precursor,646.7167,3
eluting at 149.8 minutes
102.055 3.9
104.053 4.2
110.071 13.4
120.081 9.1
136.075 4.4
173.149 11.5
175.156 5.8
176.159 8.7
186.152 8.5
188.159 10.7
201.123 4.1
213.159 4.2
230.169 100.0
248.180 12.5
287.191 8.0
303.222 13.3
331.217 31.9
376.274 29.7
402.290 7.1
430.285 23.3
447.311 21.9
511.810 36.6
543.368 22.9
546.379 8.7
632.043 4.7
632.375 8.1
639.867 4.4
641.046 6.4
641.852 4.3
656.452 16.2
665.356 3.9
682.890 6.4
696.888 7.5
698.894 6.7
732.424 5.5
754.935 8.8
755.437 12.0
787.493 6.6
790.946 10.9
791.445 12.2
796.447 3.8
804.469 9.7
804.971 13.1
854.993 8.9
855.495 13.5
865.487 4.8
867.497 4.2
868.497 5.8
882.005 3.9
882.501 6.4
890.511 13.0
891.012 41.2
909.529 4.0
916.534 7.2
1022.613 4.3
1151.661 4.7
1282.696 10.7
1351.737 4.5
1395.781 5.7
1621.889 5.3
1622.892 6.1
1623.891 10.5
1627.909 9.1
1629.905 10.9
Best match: unknown
Observed mass: 1937.128 Da

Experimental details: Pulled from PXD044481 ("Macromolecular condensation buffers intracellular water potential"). Source species: Mus musculus. Recorded for this sample: material: primary lung fibroblasts; tmt channels: control, hypoosmotic, hyperosmotic, low temperature, high temperature (duplicates) mixed in one run. Protease: trypsin. Which instrument and fragmentation? Q Exactive and HCD.